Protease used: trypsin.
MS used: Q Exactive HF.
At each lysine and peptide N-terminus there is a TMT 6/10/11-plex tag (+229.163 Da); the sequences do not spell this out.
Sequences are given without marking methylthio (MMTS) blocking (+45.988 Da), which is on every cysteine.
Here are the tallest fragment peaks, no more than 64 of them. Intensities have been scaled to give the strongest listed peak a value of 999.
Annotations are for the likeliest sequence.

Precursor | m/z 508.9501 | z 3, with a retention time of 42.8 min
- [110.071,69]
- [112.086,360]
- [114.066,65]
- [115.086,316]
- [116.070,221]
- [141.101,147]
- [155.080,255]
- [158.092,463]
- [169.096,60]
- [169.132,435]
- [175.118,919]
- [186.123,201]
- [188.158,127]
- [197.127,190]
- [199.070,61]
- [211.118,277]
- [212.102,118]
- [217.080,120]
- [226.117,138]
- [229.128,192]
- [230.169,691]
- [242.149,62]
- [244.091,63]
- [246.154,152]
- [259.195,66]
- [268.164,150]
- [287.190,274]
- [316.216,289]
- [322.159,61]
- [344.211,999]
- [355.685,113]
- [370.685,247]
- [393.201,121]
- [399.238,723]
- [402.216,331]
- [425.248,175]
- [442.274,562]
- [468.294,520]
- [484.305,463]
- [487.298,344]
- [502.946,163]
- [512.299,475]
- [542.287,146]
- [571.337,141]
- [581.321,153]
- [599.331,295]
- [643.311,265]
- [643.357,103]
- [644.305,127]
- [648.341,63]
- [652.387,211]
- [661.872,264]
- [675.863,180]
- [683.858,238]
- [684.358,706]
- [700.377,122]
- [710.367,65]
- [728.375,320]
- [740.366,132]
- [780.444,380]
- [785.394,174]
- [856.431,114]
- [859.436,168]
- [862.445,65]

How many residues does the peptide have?
It contains 14 residues.

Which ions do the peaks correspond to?
mz,ion
112.086,Imm-R-NH3
141.101,int. PA-CO
155.080,int. GP
158.092,y1-NH3
169.096,int. PA
169.132,int. PV-CO
175.118,y1
197.127,int. PV
199.070,int. SE-H2O
217.080,int. SE
226.117,int. GPA
229.128,y2-NH3
230.169,tag ion
246.154,y2
259.195,a1
268.164,int. PVA
287.190,b1
316.216,a2
344.211,b2
399.238,y8++
425.248,y4-NH3
442.274,y4
484.305,a4
502.946,precursor-H2O+++
512.299,b4
542.287,b10++
571.337,a5
581.321,b5-H2O
599.331,b5
652.387,y6-NH3
675.863,b13++
700.377,a6
710.367,b6-H2O
728.375,b6
780.444,y8-NH3
785.394,b7
856.431,b8

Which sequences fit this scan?
GGPASEGAARPVAR
Posterior probability: 0.99